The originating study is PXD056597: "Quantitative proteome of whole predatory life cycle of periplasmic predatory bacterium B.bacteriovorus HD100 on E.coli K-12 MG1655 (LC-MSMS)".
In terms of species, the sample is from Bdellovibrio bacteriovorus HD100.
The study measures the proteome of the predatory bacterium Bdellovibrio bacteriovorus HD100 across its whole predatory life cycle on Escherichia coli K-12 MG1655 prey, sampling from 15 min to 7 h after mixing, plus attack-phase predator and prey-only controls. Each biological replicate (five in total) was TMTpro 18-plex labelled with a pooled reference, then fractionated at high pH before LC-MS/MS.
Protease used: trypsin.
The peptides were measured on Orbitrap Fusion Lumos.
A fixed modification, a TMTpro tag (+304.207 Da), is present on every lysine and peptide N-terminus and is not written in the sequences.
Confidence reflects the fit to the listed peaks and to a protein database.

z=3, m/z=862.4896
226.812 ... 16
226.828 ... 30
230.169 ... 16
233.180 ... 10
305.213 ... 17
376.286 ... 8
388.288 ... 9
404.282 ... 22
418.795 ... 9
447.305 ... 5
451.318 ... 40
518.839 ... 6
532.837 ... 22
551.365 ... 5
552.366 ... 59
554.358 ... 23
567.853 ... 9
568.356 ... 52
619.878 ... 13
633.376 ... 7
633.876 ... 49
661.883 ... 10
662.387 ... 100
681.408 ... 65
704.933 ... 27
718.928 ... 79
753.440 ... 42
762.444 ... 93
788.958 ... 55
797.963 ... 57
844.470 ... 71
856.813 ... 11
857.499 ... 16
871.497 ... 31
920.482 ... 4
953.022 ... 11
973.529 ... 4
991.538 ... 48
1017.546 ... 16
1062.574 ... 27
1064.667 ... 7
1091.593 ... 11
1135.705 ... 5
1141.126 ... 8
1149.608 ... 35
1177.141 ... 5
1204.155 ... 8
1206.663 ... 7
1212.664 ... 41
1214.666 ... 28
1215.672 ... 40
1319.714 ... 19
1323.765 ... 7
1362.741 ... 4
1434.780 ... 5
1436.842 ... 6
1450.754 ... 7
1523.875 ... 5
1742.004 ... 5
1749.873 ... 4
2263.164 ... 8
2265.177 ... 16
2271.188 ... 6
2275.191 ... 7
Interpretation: VKGGNAMGLSAFYETK
How sure: very high, 99%
Modified residues: only the fixed ones
Explained intensity: 74%
Bond coverage: 14 of 15
Species: Bdellovibrio bacteriovorus
Observed mass: 2584.447 Da
Peaks accounted for: {"305.21": "whole tag", "376.29": "a1", "404.28": "b1", "418.80": "b2^2+", "447.31": "b3^2+", "451.32": "y1", "532.84": "b5^2+", "552.37": "y2", "568.36": "b6^2+", "633.88": "b7^2+", "662.39": "b8^2+", "681.41": "y3", "718.93": "b9^2+", "753.44": "b10-H2O^2+", "762.44": "b10^2+", "788.96": "b11-H2O^2+", "797.96": "b11^2+", "844.47": "y4", "856.81": "p-NH3^3+", "871.50": "b12^2+", "953.02": "b13^2+", "973.53": "y5-H2O", "991.54": "y5", "1017.55": "b14^2+", "1062.57": "y6", "1064.67": "b5", "1091.59": "y15^2+", "1135.71": "b6", "1149.61": "y7", "1319.71": "y9", "1323.77": "b8", "1436.84": "b9", "1450.75": "y10", "1523.88": "b10", "1749.87": "y14"}